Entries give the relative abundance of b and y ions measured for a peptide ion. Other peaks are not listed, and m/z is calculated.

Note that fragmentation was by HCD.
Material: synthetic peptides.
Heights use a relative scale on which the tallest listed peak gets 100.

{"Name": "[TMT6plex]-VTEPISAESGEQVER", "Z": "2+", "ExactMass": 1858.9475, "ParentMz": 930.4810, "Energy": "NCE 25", "data": [[175.119, 30, "y1"], [329.239, 60, "b1"], [430.286, 18, "b2"], [559.329, 100, "b3"], [651.320, 5, "y12^2+"], [656.382, 3, "b4"], [717.353, 4, "y6"], [769.466, 23, "b5"], [804.385, 24, "y7"], [856.498, 8, "b6"], [927.535, 8, "b7"], [933.427, 7, "y8"], [1004.464, 6, "y9"], [1056.578, 25, "b8"], [1091.496, 18, "y10"], [1143.609, 5, "b9"], [1301.633, 94, "y12"], [1329.674, 17, "b11"], [1457.732, 4, "b12"], [1531.724, 47, "y14"], [1685.843, 13, "b14"]]}

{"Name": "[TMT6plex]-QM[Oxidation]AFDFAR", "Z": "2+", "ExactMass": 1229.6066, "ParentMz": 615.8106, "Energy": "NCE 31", "data": [[175.119, 39, "y1"], [246.156, 3, "y2"], [358.229, 18, "b1"], [393.224, 100, "y3"], [505.264, 4, "b2"], [508.251, 3, "y4"], [576.301, 6, "b3"], [655.320, 3, "y5"], [723.370, 4, "b4"], [726.357, 9, "y6"], [838.397, 41, "b5"], [873.392, 4, "y7"], [985.465, 9, "b6"], [1056.502, 8, "b7"]]}

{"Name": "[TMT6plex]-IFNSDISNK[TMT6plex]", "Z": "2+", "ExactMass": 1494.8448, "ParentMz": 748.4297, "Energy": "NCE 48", "data": [[343.254, 100, "b1"], [376.276, 39, "y1"], [490.323, 55, "b2"], [577.351, 34, "y3"], [604.366, 19, "b3"], [690.435, 20, "y4"], [691.398, 9, "b4"], [806.425, 69, "b5"], [892.494, 5, "y6"], [919.509, 4, "b6"], [1006.537, 5, "y7"], [1120.584, 1, "b8"], [1153.605, 4, "y8"]]}

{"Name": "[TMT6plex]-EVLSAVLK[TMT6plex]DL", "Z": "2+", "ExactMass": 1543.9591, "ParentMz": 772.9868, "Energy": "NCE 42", "data": [[359.213, 100, "b1"], [458.281, 58, "b2"], [571.365, 36, "b3"], [604.387, 27, "y3"], [649.926, 8, "b8^2+"], [658.397, 34, "b4"], [707.440, 16, "b9^2+"], [717.471, 23, "y4"], [729.434, 43, "b5"], [816.539, 11, "y5"], [828.503, 32, "b6"], [887.576, 7, "y6"], [941.587, 12, "b7"], [974.608, 16, "y7"], [1087.692, 10, "y8"], [1186.761, 6, "y9"]]}

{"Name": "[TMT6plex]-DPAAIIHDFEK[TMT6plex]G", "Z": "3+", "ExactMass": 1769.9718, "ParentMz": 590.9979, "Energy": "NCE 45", "data": [[345.197, 40, "b1"], [433.297, 18, "y2"], [442.250, 6, "b2"], [481.251, 3, "y6^2+"], [513.287, 35, "b3"], [531.793, 2, "b8^2+"], [562.340, 11, "y3"], [584.324, 100, "b4"], [697.408, 41, "b5"], [709.408, 22, "y4"], [810.492, 9, "b6"], [824.435, 19, "y5"], [961.494, 5, "y6"]]}

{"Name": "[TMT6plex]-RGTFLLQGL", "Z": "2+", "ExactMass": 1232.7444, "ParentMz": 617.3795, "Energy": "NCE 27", "data": [[132.102, 4, "y1"], [189.123, 9, "y2"], [317.182, 12, "y3"], [386.271, 2, "b1"], [402.750, 7, "b5^2+"], [430.266, 4, "y4"], [459.292, 21, "b6^2+"], [523.321, 100, "b7^2+"], [544.340, 1, "b3"], [551.832, 36, "b8^2+"], [691.409, 4, "b4"], [804.493, 10, "b5"], [917.577, 18, "b6"], [1045.636, 4, "b7"], [1102.657, 2, "b8"]]}

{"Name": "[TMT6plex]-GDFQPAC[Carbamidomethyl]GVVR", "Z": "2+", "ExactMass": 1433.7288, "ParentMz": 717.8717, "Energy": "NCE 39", "data": [[175.119, 64, "y1"], [274.187, 8, "y2"], [287.192, 11, "b1"], [373.256, 2, "y3"], [402.219, 82, "b2"], [430.277, 11, "y4"], [549.287, 31, "b3"], [590.308, 6, "y5"], [661.345, 5, "y6"], [677.346, 100, "b4"], [758.398, 46, "y7"], [774.398, 5, "b5"], [845.435, 15, "b6"], [886.456, 8, "y8"], [1005.466, 6, "b7"], [1033.525, 40, "y9"], [1062.488, 15, "b8"], [1148.552, 4, "y10"], [1161.556, 6, "b9"]]}

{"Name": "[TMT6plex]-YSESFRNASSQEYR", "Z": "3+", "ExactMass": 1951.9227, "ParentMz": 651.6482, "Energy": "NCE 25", "data": [[175.119, 9, "y1"], [338.182, 62, "y2"], [393.234, 2, "b1"], [500.258, 9, "b6^2+"], [557.280, 4, "b7^2+"], [592.799, 2, "b8^2+"], [595.283, 1, "y4"], [609.308, 13, "b3"], [629.302, 2, "y10^2+"], [636.315, 3, "b9^2+"], [672.818, 22, "y11^2+"], [679.831, 1, "b10^2+"], [682.315, 3, "y5"], [696.340, 3, "b4"], [743.860, 6, "b11^2+"], [769.348, 4, "y6"], [780.856, 4, "y13^2+"], [808.381, 100, "b12^2+"], [840.385, 3, "y7"], [843.409, 2, "b5"], [889.913, 14, "b13^2+"], [954.428, 5, "y8"]]}

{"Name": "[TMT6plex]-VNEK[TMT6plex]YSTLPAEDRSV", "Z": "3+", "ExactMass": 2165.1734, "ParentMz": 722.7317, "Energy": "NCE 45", "data": [[118.086, 6, "y1"], [205.118, 17, "y2"], [329.239, 50, "b1"], [361.219, 100, "y3"], [387.193, 2, "y7^2+"], [443.282, 28, "b2"], [465.295, 30, "b4^2+"], [476.246, 50, "y4"], [546.826, 20, "b5^2+"], [572.324, 29, "b3"], [590.342, 35, "b6^2+"], [605.289, 4, "y5"], [640.866, 49, "b7^2+"], [676.326, 9, "y6"], [697.408, 15, "b8^2+"], [745.935, 2, "b9^2+"], [773.379, 43, "y7"], [781.453, 4, "b10^2+"], [797.936, 3, "y12^2+"], [886.463, 9, "y8"], [903.488, 3, "b12^2+"], [919.478, 4, "y14^2+"], [929.582, 3, "b4"], [987.511, 6, "y9"], [1074.543, 10, "y10"], [1237.606, 11, "y11"]]}